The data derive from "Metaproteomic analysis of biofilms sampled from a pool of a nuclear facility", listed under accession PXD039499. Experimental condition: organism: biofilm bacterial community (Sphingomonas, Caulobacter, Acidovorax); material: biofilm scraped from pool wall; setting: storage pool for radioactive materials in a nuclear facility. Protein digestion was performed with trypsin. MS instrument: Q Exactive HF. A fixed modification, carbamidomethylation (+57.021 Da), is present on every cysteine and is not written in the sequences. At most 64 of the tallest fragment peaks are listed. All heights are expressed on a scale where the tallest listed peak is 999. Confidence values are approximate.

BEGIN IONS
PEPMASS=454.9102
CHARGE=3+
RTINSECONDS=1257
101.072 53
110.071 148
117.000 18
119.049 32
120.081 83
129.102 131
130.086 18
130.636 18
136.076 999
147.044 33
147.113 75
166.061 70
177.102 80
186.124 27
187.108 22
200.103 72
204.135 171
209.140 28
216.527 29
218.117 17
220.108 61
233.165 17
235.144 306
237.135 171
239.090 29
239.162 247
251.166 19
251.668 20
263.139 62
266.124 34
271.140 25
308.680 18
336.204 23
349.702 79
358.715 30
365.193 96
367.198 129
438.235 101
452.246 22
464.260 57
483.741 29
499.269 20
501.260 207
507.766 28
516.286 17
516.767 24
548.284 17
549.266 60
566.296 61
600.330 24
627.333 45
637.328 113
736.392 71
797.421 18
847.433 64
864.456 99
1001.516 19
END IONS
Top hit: YVVHQVAQAYGK
Conf.: almost certain
Alternatives: none close
Formula: C63H95N17O17; Calculated monoisotopic mass: 1361.7092 Da; Intensity explained: 77%; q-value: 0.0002
Peak assignments: y1+ 147.113, y2+ 204.135, y3+ 367.198, y4+ 438.235, y5+ 566.296, y6+ 637.328, y7+ 736.392, y8+ 864.456, y9+ 1001.516, y9++ 501.260, y11++ 600.330, b2+ 263.139, b4+ 499.269, b5+ 627.333, b7+ 797.421, y1-H2O+ 129.102, y1-NH3+ 130.086, y2-H2O+ 186.124, y2-NH3+ 187.108, y5-NH3+ 549.266, y8-NH3+ 847.433, a2+ 235.144, int. AQ 200.103, int. VH-CO 209.140, int. VH 237.135, int. HQ 266.124, int. AQA 271.140, int. VVH 336.204, int. VHQ 365.193, int. VVHQ 464.260, immonium Q 101.072, immonium H 110.071, immonium Y 136.076